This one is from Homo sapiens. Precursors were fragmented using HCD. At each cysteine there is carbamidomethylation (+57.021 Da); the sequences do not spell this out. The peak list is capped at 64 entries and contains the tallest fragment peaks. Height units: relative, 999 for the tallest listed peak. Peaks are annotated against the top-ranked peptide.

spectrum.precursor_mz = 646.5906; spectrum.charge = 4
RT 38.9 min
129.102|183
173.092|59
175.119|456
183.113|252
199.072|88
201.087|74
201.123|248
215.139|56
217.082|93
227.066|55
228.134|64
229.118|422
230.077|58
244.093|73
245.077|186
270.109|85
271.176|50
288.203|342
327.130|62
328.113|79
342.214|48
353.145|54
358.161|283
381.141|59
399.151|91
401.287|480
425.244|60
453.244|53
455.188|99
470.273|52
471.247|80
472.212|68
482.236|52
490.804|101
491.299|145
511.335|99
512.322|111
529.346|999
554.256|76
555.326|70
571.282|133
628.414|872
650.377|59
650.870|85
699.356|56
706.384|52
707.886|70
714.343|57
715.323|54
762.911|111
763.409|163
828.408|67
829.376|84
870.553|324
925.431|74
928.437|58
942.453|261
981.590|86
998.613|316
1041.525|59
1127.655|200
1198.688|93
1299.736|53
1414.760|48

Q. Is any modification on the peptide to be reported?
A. No reportable modification.

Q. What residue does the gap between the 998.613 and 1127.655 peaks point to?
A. The match is glutamate (E): gap 129.042, residue mass 129.043.

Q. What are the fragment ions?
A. y7 = 870.553, y8 = 998.613, y9 = 1127.655, y10 = 1198.688, y11 = 1299.736, y11++ = 650.377, y12 = 1414.760, y12++ = 707.886, b2 = 229.118, b3 = 358.161, b4 = 471.247, b7 = 828.408, b8 = 942.453, b9 = 1041.525, y8-NH3 = 981.590, y8-NH3++ = 491.299, y9-H2O++ = 555.326, y13-H2O++ = 762.911, y13-NH3++ = 763.409, b8-NH3 = 925.431, a2 = 201.123, int(KNDN) = 472.212, int(QLLR) = 511.335

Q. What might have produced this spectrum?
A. IDEIKNDNVQDTAEQKVQLLRN
Confidence: 99%
Other candidates: none

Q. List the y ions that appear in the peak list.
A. y7, y8, y9, y10, y11 and y12.

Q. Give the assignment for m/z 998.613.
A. You are looking at y8 at m/z 998.613, which corresponds to the last 8 residues (QKVQLLRN), charge 1+.